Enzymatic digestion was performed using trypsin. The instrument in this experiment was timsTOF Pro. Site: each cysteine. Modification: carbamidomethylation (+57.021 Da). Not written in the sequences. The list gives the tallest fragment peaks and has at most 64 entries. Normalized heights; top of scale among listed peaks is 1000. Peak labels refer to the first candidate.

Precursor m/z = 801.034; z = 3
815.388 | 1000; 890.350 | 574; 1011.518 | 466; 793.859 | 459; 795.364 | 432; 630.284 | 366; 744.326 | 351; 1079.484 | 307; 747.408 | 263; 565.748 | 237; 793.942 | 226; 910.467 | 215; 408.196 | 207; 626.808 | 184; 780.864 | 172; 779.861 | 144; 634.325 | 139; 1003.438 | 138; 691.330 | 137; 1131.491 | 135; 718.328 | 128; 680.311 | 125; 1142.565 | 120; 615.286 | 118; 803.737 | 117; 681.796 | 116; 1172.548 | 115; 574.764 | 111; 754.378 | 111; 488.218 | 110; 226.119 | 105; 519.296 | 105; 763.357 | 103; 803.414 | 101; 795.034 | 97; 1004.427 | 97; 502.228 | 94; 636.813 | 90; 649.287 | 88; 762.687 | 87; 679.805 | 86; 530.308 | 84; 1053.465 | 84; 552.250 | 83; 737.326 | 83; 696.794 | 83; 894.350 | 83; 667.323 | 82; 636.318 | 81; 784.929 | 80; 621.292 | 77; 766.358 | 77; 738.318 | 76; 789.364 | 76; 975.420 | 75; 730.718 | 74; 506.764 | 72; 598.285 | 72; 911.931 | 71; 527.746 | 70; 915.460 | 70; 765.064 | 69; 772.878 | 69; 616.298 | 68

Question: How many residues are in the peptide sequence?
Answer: 19 residues.

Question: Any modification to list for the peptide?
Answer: No, there is none to report.

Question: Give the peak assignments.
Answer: y4 at 621.292 | y5 at 718.328 | y6 at 815.388 | y6^2+ at 408.196 | y9 at 1172.548 | y10^2+ at 636.318 | y12^2+ at 754.378 | y14^2+ at 911.931 | y17^2+ at 1079.484 | b7 at 894.350 | b9^2+ at 565.748 | b10^2+ at 615.286 | b11^2+ at 679.805 | b12^2+ at 744.326 | b13^2+ at 793.859 | b2-H2O at 226.119 | b8-H2O at 975.420 | b8-H2O^2+ at 488.218 | p-H2O^3+ at 795.034 | p-NH3^3+ at 795.364 | b11^2+ iso1 at 680.311

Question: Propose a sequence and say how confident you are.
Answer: DKGYDWEVHVEEVPPEMWR
Confidence: 0.99

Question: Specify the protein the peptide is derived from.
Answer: Tautomerase cis-CaaD-like domain-containing protein (EDS130_LOCUS28479, A0A815AQ05, Adineta ricciae), residues 96 to 114 (other genes whose proteins hold it: 3).

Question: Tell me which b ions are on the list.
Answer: b7, b9, b10, b11, b12 and b13.

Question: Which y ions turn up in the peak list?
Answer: y4, y5, y6, y9, y10, y12, y14 and y17.

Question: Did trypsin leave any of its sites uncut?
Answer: 1 skipped, after K2.